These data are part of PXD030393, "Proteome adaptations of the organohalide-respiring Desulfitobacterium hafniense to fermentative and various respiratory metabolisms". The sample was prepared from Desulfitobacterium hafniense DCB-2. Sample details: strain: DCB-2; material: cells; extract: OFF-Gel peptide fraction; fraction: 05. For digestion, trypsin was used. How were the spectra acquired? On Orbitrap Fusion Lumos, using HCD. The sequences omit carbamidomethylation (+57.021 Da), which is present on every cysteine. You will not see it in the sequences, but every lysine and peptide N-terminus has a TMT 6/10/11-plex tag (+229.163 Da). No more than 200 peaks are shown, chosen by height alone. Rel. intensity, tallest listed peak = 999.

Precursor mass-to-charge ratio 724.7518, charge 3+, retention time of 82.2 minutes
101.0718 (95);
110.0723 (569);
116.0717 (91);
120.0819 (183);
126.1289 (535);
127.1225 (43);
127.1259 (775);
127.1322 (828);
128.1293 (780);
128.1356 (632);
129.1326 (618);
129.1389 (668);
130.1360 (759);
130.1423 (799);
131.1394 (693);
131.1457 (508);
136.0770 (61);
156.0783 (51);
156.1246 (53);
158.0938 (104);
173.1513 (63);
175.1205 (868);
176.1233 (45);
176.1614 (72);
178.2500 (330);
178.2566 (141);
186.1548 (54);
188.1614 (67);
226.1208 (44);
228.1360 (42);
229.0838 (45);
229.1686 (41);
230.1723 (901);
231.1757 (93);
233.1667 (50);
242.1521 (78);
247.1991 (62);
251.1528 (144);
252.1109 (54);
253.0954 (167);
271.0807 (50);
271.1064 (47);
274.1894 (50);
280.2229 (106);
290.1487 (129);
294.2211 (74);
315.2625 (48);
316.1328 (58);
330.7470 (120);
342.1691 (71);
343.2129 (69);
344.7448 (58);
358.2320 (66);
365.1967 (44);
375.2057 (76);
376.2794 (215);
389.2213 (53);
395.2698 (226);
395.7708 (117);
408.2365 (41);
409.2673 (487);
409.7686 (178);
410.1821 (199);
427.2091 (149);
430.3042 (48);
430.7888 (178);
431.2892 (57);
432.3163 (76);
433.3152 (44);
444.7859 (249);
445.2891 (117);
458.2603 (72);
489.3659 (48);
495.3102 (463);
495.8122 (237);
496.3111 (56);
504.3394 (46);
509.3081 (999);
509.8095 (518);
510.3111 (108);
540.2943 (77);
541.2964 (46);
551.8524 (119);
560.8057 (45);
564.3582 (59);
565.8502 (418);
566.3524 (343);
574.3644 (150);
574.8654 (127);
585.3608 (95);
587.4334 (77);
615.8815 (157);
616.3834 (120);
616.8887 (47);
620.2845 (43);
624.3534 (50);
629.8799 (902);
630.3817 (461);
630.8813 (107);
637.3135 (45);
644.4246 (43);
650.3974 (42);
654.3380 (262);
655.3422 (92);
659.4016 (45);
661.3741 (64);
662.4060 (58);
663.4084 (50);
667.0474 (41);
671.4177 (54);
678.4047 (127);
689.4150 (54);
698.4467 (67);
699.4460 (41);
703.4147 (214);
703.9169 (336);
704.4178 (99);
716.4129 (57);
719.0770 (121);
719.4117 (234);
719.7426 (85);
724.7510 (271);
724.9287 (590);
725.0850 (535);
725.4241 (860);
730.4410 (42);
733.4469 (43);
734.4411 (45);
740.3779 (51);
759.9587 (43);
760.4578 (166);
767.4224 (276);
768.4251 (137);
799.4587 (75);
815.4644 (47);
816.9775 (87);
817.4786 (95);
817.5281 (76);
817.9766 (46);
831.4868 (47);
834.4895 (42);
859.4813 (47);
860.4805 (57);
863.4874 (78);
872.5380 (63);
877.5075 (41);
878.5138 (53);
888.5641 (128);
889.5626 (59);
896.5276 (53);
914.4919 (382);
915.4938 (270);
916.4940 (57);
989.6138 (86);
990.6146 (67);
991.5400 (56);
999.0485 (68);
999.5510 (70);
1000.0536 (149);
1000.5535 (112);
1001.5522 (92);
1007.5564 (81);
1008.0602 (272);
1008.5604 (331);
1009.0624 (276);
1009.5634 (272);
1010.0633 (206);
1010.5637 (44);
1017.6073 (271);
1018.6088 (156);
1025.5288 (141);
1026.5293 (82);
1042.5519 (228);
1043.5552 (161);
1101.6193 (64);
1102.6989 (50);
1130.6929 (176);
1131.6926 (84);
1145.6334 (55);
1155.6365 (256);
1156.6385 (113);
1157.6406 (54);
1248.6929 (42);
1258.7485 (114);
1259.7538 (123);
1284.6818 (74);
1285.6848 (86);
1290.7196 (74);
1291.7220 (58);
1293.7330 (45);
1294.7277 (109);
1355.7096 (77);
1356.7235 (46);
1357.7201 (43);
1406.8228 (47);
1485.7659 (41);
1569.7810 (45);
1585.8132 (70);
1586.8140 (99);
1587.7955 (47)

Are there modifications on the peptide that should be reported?
Modifications to report: none.

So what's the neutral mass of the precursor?
The expression (m/z − 1.00728) × 3 evaluates to 2171.234 Da.

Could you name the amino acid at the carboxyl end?
Arginine, i.e. R.

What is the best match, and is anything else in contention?
KTEAELQFLNLHDR
Est. probability: 0.99

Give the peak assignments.
175.12 (y1 +R) | 290.15 (y2 +D) | 427.21 (y3 +H) | 540.29 (y4 +L) | 654.34 (y5 +N) | 767.42 (y6 +L) | 914.49 (y7 +F) | 1042.55 (y8 +Q) | 1155.64 (y9 +L) | 1284.68 (y10 +E) | 1355.71 (y11 +A) | 1585.81 (y13 +TE) | 587.43 (b1 +K) | 294.22 (b1++) | 344.74 (b2++ +T) | 817.53 (b3 +E) | 409.27 (b3++) | 888.56 (b4 +A) | 444.79 (b4++) | 1017.61 (b5 +E) | 509.31 (b5++) | 1130.69 (b6 +L) | 565.85 (b6++) | 1258.75 (b7 +Q) | 629.88 (b7++) | 703.41 (b8++ +F) | 759.96 (b9++ +L) | 816.98 (b10++ +N) | 158.09 (y1-NH3) | 410.18 (y3-NH3) | 637.31 (y5-NH3) | 375.21 (y6-H2O++) | 1025.53 (y8-NH3) | 989.61 (a5) | 1102.70 (a6) | 719.08 (prec-NH3+++) | 724.75 (prec+++) | 228.14 (LN internal) | 242.15 (LQ internal) | 251.15 (LH internal) | 253.10 (HD internal) | 365.20 (NLH internal) | 389.22 (LQF internal) | 101.07 (Q immonium) | 110.07 (H immonium) | 120.08 (F immonium) | 230.17 (intact tag) | 126.13 (tag reporter) | 127.12 (tag reporter) | 127.13 (tag reporter) | 127.13 (tag reporter) | 128.13 (tag reporter) | 128.14 (tag reporter) | 129.13 (tag reporter) | 129.14 (tag reporter) | 130.14 (tag reporter) | 130.14 (tag reporter) | 131.14 (tag reporter) | 131.15 (tag reporter) | 176.12 (y1 isotope) | 231.18 (intact tag isotope) | 409.77 (b3++ isotope) | 445.29 (b4++ isotope) | 509.81 (b5++ isotope) | 510.31 (b5++ 2nd isotope) | 541.30 (y4 isotope) | 566.35 (b6++ isotope) | 630.38 (b7++ isotope) | 630.88 (b7++ 2nd isotope) | 655.34 (y5 isotope) | 703.92 (b8++ isotope) | 704.42 (b8++ 2nd isotope) | 719.41 (prec-NH3+++ isotope) | 719.74 (prec-NH3+++ 2nd isotope) | 725.09 (prec+++ isotope) | 725.42 (prec+++ 2nd isotope) | 768.43 (y6 isotope) | 817.48 (b10++ isotope) | 817.98 (b10++ 2nd isotope) | 889.56 (b4 isotope) | 915.49 (y7 isotope) | 916.49 (y7 2nd isotope) | 990.61 (a5 isotope) | 1018.61 (b5 isotope) | 1026.53 (y8-NH3 isotope) | 1043.56 (y8 isotope) | 1131.69 (b6 isotope) | 1156.64 (y9 isotope) | 1157.64 (y9 2nd isotope) | 1259.75 (b7 isotope) | 1285.68 (y10 isotope) | 1356.72 (y11 isotope) | 1357.72 (y11 2nd isotope) | 1586.81 (y13 isotope)

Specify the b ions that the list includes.
b1, b2, b3, b4, b5, b6, b7, b8, b9 and b10.